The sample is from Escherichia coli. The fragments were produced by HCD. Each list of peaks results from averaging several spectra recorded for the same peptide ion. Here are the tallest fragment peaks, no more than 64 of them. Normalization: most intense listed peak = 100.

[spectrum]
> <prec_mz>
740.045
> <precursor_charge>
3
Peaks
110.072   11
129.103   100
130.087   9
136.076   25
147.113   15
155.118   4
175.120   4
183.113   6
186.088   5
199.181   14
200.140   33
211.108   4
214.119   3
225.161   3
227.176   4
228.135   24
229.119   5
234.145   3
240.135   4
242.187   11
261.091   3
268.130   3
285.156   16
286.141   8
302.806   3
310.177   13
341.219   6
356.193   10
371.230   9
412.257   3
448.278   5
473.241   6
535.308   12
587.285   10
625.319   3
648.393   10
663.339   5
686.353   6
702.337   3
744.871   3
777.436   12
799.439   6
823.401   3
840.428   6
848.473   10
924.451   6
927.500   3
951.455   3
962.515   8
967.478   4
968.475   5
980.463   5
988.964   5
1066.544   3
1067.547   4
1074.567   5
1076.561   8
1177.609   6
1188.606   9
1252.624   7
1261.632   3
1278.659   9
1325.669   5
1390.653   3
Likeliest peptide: NLGALGDAGAVTTN(deam)NAELSSTIK
Confidence in the match: 60%
Also possible: N(deam)LGALGDAGAVTTNNAELSSTIK, 35%
Marked peaks (top candidate): y(1)-H2O at 129.103, a(2) at 200.140, b(2) at 228.135, b(3) at 285.156, y(1) at 147.113, y(7) at 777.436, y(5) at 535.308, y(2)-H2O at 242.187, b(4) at 356.193, y(8) at 848.473, y(6) at 648.393, y(1)-NH3 at 130.087, LGD internal at 286.141, y(9) at 962.515, b(10) at 840.428, y(4) at 448.278, b(2)-NH3 at 211.108, y(12)-H2O at 1261.632, b(3)-NH3 at 268.130, b(10)-NH3 at 823.401